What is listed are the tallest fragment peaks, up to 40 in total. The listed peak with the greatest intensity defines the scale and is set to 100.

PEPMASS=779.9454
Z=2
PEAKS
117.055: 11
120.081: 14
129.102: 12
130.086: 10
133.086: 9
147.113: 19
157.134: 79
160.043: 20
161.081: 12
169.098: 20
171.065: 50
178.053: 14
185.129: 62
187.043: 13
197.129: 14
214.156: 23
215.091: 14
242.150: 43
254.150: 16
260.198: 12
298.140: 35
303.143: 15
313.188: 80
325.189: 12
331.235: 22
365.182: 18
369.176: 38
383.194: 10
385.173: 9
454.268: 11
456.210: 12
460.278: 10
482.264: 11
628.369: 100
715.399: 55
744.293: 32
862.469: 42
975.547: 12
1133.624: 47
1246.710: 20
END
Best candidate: ALQLGTLFSPAEALK [firm]
Precursor error: -0.3 ppm | Intensity explained: 73% | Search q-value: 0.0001 | Protein: Enoyl-CoA delta isomerase 1, mitochondrial (Eci1, P42125) | Protein positions: 192-206 | Protein's organism: Mus musculus | Observed mass: 1557.876 Da
Labelled peaks:
120.081	Imm-F
129.102	y_1-H2O
130.086	y_1-NH3
147.113	y_1
157.134	a_2
169.098	internal-PA
185.129	b_2
214.156	internal-LQ-CO
242.150	internal-LQ
260.198	y_2
298.140	internal-PAE
313.188	b_3
331.235	y_3
369.176	internal-PAEA
385.173	internal-SPAE
460.278	y_4
482.264	internal-PAEAL
628.369	y_6
715.399	y_7
862.469	y_8
975.547	y_9
1133.624	y_11
1246.710	y_12

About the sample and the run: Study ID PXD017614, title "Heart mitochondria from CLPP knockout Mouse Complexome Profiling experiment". Derived from Mus musculus. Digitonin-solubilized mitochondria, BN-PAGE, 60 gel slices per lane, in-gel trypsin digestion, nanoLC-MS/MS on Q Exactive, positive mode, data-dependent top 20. Sample conditions: material: heart mitochondria; extract: digitonin, BN-PAGE gel slices. enzyme=trypsin. Which instrument? Q Exactive. Processing: isotope clusters collapsed and converted to charge 1; other peaks left as measured.